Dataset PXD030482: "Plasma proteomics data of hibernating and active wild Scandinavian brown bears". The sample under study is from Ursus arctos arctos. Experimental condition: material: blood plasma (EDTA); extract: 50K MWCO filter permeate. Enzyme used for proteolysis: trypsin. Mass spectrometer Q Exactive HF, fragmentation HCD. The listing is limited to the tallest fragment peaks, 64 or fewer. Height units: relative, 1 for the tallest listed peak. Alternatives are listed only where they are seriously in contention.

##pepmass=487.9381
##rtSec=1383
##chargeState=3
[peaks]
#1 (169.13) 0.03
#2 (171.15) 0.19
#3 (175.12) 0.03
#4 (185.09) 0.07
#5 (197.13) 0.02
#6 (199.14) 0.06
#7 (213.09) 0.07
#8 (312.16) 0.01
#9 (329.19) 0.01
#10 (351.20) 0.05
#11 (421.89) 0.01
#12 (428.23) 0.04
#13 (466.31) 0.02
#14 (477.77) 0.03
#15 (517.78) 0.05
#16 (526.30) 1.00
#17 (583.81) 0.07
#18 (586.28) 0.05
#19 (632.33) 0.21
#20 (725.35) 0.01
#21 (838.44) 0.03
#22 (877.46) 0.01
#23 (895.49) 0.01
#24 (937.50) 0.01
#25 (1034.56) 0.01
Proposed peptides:
1. VVPDPVLRPC(cam)PGR, 0.99
Chemical formula: C64H108N20O17S; Theoretical neutral mass: 1460.7922 Da; Precursor mass error: +0.2 ppm; Bond coverage: 8 of 12; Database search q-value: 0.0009; Specificity: one end was not made by the enzyme; Residues whose order the peaks leave open: L7-R8, P9-C10, P11-G12
Peaks accounted for: 169.13 = int VP-CO, 171.15 = a2+, 175.12 = y1+, 185.09 = int PD-CO, 197.13 = int VP, 199.14 = b2+, 213.09 = int PD, 312.16 = y3-NH3+, 329.19 = y3+, 421.89 = y11+++, 428.23 = y7++, 466.31 = int PVLR, 477.77 = y8++, 517.78 = y9-NH3++, 526.30 = y9++, 583.81 = y10++, 586.28 = y5+, 632.33 = y11++, 725.35 = y6-NH3+, 838.44 = y7-NH3+, 937.50 = y8-NH3+, 1034.56 = y9-NH3+